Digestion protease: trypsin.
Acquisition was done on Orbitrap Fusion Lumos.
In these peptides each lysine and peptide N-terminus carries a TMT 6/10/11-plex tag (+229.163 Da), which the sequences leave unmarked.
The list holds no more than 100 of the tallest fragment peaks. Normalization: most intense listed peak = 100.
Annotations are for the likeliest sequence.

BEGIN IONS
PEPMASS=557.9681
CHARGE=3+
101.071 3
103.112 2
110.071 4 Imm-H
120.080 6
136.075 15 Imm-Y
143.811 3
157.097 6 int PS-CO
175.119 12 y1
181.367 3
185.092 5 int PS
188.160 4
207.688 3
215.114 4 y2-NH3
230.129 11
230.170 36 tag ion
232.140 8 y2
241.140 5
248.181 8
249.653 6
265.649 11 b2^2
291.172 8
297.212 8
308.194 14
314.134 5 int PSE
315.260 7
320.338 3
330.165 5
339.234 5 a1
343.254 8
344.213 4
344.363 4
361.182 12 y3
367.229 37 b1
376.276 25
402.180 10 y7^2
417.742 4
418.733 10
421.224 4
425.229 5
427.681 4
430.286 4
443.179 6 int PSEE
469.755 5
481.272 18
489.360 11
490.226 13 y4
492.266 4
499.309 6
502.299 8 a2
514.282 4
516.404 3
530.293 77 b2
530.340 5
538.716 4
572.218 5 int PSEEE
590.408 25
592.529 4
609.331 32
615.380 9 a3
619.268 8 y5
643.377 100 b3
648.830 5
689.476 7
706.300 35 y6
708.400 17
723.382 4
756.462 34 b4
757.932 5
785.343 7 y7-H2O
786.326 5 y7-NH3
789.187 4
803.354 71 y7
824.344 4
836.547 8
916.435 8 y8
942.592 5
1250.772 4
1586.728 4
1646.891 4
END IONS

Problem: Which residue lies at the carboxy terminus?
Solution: R = arginine.

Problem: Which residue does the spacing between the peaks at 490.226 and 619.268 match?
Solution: Gap of 129.042 observed, consistent with residue mass 129.043 for glutamate (E).

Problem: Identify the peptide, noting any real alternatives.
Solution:
1. HYLILPSEEEGR | high, 99%

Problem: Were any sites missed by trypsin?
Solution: There are none.

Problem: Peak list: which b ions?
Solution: b1, b2, b3 and b4.

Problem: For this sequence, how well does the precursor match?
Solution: Theoretical m/z 557.9683; mass error -0.4 ppm.